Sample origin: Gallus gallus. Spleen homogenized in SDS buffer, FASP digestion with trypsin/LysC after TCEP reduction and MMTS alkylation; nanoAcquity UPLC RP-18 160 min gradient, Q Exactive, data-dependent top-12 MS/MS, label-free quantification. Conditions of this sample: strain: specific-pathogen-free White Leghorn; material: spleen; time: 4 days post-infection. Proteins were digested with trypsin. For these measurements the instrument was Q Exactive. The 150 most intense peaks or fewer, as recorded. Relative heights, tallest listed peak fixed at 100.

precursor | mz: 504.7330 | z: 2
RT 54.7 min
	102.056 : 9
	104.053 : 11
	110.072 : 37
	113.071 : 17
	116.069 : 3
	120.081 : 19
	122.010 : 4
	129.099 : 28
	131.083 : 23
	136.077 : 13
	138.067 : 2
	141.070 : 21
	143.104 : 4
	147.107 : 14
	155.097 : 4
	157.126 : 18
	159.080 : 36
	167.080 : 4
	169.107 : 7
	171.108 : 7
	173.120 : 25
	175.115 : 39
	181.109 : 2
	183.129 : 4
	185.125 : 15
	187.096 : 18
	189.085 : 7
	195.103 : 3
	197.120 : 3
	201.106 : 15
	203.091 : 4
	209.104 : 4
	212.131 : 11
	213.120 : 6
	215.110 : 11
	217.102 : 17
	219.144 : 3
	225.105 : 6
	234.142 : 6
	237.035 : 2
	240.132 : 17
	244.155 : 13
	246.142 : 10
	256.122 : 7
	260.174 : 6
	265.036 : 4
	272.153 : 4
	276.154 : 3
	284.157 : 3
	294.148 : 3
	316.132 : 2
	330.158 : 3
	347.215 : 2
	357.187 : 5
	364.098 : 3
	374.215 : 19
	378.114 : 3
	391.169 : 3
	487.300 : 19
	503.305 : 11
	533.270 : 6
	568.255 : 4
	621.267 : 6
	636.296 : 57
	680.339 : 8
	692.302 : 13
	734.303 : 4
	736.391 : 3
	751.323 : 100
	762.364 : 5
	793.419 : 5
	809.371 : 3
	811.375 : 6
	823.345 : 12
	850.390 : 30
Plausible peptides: {"GTVDC[Methylthio]IQAR": 0.99}
Modified residues: methylthio (MMTS) blocking on C5 | Theoretical neutral mass: 1007.4528 Da | Precursor mass error: -1.4 ppm | Explained intensity: 33% | Bond coverage: 5 of 8 | Protein match: Programmed cell death protein 4 (PDCD4, A0A8V0Z5L2) | Position in protein: 282-290 | Observed mass: 1007.451 Da
Identified fragments: 374.22 y3+ | 487.30 y4+ | 244.16 y4++ | 636.30 y5+ | 751.32 y6+ | 850.39 y7+ | 357.19 y3-NH3+ | 734.30 y6-NH3+ | 240.13 b3-H2O+ | 131.08 a2+ | 364.10 internal VDC[Methylthio] | 378.11 internal DC[Methylthio]I